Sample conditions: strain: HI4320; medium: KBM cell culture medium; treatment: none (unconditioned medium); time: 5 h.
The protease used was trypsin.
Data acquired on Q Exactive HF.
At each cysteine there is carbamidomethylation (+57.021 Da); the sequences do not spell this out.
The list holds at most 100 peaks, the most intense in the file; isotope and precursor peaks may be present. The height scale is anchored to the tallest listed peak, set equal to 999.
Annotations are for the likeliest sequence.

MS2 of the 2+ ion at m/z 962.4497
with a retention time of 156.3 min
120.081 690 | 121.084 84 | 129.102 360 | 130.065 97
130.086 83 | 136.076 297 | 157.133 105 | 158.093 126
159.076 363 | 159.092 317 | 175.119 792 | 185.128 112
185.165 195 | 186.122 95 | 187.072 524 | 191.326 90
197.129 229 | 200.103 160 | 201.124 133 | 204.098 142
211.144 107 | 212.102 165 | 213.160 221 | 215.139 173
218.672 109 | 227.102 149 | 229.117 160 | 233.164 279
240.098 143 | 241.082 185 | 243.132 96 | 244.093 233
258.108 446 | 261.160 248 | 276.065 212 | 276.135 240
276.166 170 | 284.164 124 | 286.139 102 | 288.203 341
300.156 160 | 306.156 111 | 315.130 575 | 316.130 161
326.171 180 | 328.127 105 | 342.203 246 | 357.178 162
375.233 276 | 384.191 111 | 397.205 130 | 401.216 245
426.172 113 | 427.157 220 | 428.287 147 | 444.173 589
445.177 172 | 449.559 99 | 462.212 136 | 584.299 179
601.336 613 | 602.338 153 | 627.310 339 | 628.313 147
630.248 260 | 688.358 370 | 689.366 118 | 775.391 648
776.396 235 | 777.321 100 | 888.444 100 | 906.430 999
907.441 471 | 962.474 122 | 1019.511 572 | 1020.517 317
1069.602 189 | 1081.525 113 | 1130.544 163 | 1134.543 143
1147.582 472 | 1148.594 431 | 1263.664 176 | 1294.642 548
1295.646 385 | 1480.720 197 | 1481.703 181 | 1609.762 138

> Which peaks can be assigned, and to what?
175.119: y1
276.166: y2
375.233: y3
601.336: y5
688.358: y6
775.391: y7
906.430: y8
1019.511: y9
1147.582: y10
1294.642: y11
1480.720: y12
1609.762: y13
187.072: b2
315.130: b3
444.173: b4
630.248: b5
777.321: b6
158.093: y1-NH3
584.299: y5-NH3
1130.544: y10-NH3
159.076: a2
200.103: internal AQ
201.124: internal VT
227.102: internal PE
229.117: internal EV
240.098: internal QE-H2O
258.108: internal QE
276.135: internal FQ
316.130: internal EW
326.171: internal PEV
462.212: internal WFQ
120.081: imm(F)
159.092: imm(W)
121.084: imm(F)+i
445.177: b4+i
602.338: y5+i
689.366: y6+i
776.396: y7+i
907.441: y8+i
1020.517: y9+i
1148.594: y10+i
1295.646: y11+i

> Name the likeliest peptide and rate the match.
1) DAQEWFQIMSSPEVTR: 0.99

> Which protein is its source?
Acetyltransferase (PMI2916, B4EZL8, Proteus mirabilis), residues 22 to 37.

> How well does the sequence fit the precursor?
Error +0.8 ppm vs. calculated m/z 962.4489.

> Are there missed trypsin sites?
None present.